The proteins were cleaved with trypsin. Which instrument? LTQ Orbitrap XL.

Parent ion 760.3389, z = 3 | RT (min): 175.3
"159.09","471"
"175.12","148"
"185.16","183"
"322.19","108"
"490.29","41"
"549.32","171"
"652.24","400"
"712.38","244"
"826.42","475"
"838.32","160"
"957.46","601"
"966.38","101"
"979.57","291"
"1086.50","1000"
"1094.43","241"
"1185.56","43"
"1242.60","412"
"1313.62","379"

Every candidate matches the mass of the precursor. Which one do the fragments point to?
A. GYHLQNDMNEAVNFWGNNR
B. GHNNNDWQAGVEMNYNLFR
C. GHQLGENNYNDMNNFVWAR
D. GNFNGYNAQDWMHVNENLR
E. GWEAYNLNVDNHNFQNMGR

Candidate B. Matched ions (b and y): 1 for A, 14 for B, 1 for C, 2 for D and 1 for E.

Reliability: confident
Interpreted peaks:
y(1): 175.12
y(2): 322.19
y(4): 549.32
y(5): 712.38
y(6): 826.42
y(7): 957.46
y(8): 1086.50
y(9): 1185.56
y(10): 1242.60
y(11): 1313.62
b(6): 652.24
b(7): 838.32
b(8): 966.38
b(10): 1094.43
imm(W): 159.09